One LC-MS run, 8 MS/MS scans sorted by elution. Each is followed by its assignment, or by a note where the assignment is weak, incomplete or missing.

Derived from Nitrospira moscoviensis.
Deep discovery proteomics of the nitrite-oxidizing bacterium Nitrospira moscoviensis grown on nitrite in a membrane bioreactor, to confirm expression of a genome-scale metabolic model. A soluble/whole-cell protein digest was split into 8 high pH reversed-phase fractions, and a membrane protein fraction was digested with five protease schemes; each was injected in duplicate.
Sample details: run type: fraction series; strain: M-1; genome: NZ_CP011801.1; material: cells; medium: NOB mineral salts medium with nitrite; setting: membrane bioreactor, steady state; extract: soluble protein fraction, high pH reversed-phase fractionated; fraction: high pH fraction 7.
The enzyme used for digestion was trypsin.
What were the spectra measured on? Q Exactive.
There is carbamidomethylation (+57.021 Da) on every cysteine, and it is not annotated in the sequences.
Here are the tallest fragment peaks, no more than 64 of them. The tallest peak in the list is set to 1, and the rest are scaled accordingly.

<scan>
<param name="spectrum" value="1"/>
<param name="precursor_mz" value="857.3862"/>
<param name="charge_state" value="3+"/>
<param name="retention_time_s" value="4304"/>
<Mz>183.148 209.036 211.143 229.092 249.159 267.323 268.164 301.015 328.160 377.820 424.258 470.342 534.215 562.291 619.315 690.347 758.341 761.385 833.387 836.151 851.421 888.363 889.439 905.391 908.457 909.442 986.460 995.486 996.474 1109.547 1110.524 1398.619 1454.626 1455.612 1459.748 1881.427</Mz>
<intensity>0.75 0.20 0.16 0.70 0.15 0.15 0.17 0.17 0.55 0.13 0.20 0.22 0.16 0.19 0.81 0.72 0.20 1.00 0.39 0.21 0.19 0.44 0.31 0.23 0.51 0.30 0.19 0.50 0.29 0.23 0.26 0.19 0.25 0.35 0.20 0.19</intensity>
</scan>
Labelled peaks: 183.15 PI-CO internal | 211.14 PI internal | 229.09 b2 | 268.16 PIG internal | 328.16 b3 | 562.29 y5 | 619.32 y6 | 690.35 y7 | 761.39 y8 | 833.39 y17++ | 888.36 b9-NH3 | 905.39 b9 | 908.46 y9 | 995.49 y10 | 1110.52 y11 | 1398.62 y14 | 1455.61 y15
Ranking:
1) NNVCFGGGVPIGGACN[Deamidated]SFAAGTATNR | strong
Molecular formula: C106H164N34O37S2
Error: -2.7 ppm
Protein match: Alginate export domain-containing protein (NITMOv2_4425, A0A0K2GIM6)
Location: 91-116
Taxon: Nitrospira moscoviensis

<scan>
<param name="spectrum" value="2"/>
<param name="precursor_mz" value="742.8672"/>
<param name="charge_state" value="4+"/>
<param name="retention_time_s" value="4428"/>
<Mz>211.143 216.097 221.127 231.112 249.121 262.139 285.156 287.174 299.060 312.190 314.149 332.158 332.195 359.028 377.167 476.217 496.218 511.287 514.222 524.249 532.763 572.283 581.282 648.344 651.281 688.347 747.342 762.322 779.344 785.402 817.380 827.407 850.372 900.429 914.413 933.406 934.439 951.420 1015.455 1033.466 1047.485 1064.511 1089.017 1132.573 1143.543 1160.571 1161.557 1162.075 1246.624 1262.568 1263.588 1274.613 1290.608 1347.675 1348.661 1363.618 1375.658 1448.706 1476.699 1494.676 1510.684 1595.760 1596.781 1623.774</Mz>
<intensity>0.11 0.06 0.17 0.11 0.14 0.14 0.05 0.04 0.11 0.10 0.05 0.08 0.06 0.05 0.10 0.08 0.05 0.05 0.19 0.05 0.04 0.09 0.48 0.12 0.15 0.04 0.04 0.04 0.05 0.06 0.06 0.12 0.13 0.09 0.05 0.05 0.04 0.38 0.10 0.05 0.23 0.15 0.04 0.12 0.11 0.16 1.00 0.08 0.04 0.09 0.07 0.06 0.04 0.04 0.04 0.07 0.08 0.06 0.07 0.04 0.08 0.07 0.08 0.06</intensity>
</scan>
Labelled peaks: 211.14 IP internal | 216.10 TN internal | 221.13 FT-CO internal | 231.11 FT-H2O internal | 249.12 FT internal | 262.14 y2 | 312.19 PIT internal | 332.20 b3 | 377.17 y3 | 476.22 y8++ | 496.22 y4-H2O | 511.29 PITAQ internal | 514.22 y4 | 524.25 y9-NH3++ | 532.76 y9++ | 572.28 y10-H2O++ | 581.28 y10++ | 648.34 b6 | 651.28 y5 | 762.32 y6-NH3 | 779.34 y6 | 850.37 y7 | 933.41 y8-H2O | 951.42 y8 | 1047.49 y9-NH3 | 1064.51 y9 | 1143.54 y10-H2O | 1161.56 y10 | 1476.70 y13-H2O
Ranking:
1) AIFTTNPFVRPDDYGIPITAQHHDDK | strong
Molecular formula: C134H198N36O41
Error: -4.0 ppm
Protein match: Putative Nitrite oxidoreductase, alpha subunit (NITMOv2_4538, A0A0K2GJY5)
Location: 856-881
Taxon: Nitrospira moscoviensis

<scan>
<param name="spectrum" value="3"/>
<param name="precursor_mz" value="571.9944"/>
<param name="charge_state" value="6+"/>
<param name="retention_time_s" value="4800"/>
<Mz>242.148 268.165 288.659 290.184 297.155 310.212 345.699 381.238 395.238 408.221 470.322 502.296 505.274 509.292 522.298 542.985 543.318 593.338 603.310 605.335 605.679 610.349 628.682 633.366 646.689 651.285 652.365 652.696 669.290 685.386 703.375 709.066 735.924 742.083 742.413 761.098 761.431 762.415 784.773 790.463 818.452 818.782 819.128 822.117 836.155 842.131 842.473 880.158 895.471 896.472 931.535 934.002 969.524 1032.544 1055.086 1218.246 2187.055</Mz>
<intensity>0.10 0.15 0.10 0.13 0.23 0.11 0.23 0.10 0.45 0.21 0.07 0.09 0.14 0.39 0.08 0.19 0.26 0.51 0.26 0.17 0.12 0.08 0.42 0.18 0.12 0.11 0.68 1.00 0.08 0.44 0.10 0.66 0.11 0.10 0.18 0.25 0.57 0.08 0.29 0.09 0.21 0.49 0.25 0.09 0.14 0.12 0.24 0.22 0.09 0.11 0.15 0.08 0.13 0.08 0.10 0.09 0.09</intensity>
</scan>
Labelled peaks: 242.15 AVA internal | 288.66 b6-NH3++ | 297.16 PAQ internal | 310.21 PVL internal | 345.70 b7++ | 395.24 b8++ | 509.29 y8++ | 522.30 PKPAQ internal | 542.99 y13+++ | 543.32 y13+++ iso1 | 593.34 b6 | 628.68 y16+++ | 633.37 y5 | 652.37 y17+++ | 652.70 b21+++ | 685.39 y18+++ | 709.07 y19+++ | 735.92 y12++ | 742.08 y20+++ | 742.41 y20+++ iso1 | 761.10 y21+++ | 761.43 y21+++ iso1 | 784.77 y22+++ | 818.45 y23+++ | 818.78 y23+++ iso1 | 842.13 y24+++ | 934.00 y16-NH3++ | 969.52 y17-NH3++
Ranking:
1) APKPAQPVLATAGVAVAAADRPLKDLDRPTFLR via the M+1 peak | very strong
Molecular formula: C154H257N45O43
Protein match: Cell division protein FtsZ (ftsZ, A0A0K2G883)
Location: 336-368
Taxon: Nitrospira moscoviensis

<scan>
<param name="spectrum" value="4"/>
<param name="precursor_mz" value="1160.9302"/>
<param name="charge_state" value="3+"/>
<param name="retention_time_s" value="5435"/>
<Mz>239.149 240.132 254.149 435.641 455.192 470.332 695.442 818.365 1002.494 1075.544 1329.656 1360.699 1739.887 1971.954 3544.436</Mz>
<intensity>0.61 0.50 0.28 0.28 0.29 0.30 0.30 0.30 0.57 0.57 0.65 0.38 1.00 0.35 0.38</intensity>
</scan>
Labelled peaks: 239.15 b2-H2O | 240.13 b2-NH3 | 1002.49 y8 | 1329.66 y11 | 1739.89 b15
Ranking:
1) QKPPFYPTDFGLYGKPTLVNNVETLCNIPR via the M+2 peak | weak

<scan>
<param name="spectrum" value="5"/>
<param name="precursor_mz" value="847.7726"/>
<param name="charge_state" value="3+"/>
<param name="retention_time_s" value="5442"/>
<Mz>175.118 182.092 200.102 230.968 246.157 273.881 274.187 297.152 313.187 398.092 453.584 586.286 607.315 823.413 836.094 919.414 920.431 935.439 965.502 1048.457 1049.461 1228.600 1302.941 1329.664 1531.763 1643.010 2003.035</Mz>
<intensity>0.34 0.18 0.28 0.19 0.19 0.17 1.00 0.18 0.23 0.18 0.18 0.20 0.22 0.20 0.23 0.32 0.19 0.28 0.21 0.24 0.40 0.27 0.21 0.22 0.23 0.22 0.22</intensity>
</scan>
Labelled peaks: 175.12 y1 | 182.09 b2-H2O | 200.10 b2 | 274.19 y2 | 313.19 b3 | 586.29 y10++ | 607.32 y5 | 965.50 y18++ | 1228.60 y11 | 1329.66 y12 | 1531.76 y14
Ranking:
1) QAIQGIADVITTTGHVNVDFADVR via the M+1 peak | strong
Molecular formula: C110H178N32O37
Protein match: Cell division protein FtsZ (ftsZ, A0A0K2G883)
Location: 192-215
Taxon: Nitrospira moscoviensis

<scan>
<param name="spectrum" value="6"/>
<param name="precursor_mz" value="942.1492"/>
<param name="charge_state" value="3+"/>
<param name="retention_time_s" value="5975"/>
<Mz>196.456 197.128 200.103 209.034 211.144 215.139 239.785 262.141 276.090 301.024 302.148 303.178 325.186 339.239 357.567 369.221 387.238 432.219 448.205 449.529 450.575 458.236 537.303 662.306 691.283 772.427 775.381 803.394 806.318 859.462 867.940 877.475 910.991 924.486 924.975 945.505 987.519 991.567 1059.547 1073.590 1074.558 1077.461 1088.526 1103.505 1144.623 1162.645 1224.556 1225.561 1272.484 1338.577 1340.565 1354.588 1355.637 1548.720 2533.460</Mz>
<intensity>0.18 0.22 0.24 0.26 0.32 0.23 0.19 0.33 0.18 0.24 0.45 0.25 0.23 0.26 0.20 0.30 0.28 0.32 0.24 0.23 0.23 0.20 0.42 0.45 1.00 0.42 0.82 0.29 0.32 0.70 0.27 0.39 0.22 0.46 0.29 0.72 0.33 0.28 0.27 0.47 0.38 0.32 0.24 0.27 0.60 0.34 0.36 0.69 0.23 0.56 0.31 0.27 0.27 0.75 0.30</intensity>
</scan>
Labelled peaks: 197.13 b2-H2O | 215.14 b2 | 262.14 y2 | 325.19 PIGG internal | 448.21 y4 | 537.30 b10-H2O++ | 691.28 y7 | 806.32 y8 | 859.46 b8-H2O | 877.48 b8 | 1073.59 b10-H2O | 1077.46 y11 | 1144.62 b11-H2O | 1162.65 b11 | 1224.56 y12 | 1225.56 y12 iso1 | 1338.58 y14 | 1548.72 y16
Ranking:
1) TIPHSDILLTAIPIGGFSLADGGEADDK via the M+1 peak | strong
Molecular formula: C125H199N31O43
Protein match: inorganic diphosphatase (ppa, A0A0K2GBL8)
Location: 115-142
Taxon: Nitrospira moscoviensis

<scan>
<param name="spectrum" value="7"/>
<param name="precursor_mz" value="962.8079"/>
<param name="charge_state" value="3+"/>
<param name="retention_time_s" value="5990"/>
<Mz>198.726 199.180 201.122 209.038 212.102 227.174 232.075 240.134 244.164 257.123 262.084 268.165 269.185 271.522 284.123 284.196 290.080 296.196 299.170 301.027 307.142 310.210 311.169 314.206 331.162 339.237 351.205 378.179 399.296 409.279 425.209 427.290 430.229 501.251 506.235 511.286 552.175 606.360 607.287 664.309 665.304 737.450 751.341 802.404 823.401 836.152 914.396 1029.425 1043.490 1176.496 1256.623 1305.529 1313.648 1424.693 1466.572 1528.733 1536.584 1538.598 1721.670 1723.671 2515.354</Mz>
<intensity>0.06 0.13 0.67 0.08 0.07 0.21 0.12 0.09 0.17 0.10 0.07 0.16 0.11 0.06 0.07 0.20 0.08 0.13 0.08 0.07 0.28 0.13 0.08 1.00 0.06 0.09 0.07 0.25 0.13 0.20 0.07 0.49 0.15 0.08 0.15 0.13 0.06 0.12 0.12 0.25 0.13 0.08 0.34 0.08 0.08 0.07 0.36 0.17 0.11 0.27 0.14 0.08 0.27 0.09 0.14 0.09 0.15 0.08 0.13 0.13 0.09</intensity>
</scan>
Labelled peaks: 199.18 IL-CO internal | 201.12 b2 | 227.17 IL internal | 232.08 AC internal | 257.12 GQA internal | 262.08 CE-CO internal | 268.17 GPI internal | 284.20 LIG internal | 290.08 CE internal | 296.20 b3-H2O | 299.17 IGQ internal | 307.14 y2 | 310.21 PIV internal | 314.21 b3 | 378.18 y3 | 399.30 a4 | 409.28 b4-H2O | 427.29 b4 | 506.24 y4 | 552.18 CEFD internal | 607.29 y5 | 664.31 y6 | 751.34 y7 | 914.40 y8 | 1029.43 y9 | 1176.50 y10 | 1305.53 y11 | 1536.58 y13 | 1721.67 y15
Ranking:
1) SILLIGSGPIVIGQACEFDYSGTQACK via the M+2 peak | very strong
Molecular formula: C126H202N32O41S2
Protein match: Carbamoyl phosphate synthase large chain (carB, A0A0K2GFT3)
Location: 9-35
Taxon: Nitrospira moscoviensis

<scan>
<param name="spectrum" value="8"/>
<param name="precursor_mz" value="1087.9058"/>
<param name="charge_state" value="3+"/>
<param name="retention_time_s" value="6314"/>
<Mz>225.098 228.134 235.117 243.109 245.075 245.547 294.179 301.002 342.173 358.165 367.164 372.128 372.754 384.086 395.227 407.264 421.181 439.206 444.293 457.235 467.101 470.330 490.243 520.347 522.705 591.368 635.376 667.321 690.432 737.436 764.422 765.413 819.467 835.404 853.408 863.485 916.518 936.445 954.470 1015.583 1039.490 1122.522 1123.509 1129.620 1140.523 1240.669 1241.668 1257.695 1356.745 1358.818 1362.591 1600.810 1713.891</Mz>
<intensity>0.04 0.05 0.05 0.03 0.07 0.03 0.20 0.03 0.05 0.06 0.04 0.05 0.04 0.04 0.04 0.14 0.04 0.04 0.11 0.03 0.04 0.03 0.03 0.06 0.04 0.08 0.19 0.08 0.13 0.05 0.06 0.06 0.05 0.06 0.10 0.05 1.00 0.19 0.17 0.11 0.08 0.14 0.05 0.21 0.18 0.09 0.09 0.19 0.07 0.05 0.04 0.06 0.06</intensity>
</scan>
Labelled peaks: 228.13 VQ internal | 235.12 PH internal | 243.11 QN internal | 245.08 DE internal | 294.18 PPV internal | 342.17 VQN internal | 395.23 VTPP internal | 407.26 PPVI internal | 421.18 b4 | 439.21 PHGF internal | 444.29 y4 | 520.35 PPVIL internal | 591.37 y5 | 635.38 PPVILD internal | 690.43 y6 | 819.47 y7 | 916.52 y8 | 1015.58 y9 | 1039.49 b10 | 1122.52 b11-H2O | 1129.62 y10 | 1140.52 b11 | 1240.67 y11-NH3 | 1241.67 y11-NH3 iso1 | 1257.70 y11 | 1356.75 y12 | 1600.81 y14 | 1713.89 y15
Ranking:
1) ADPHGFLDSVTPPVILDEVQNVPEVFGLVR via the M+2 peak | strong
Molecular formula: C149H231N37O45
Protein match: ATPase (AAA+ superfamily) (NITMOv2_3901, A0A0K2GH46)
Location: 59-88
Taxon: Nitrospira moscoviensis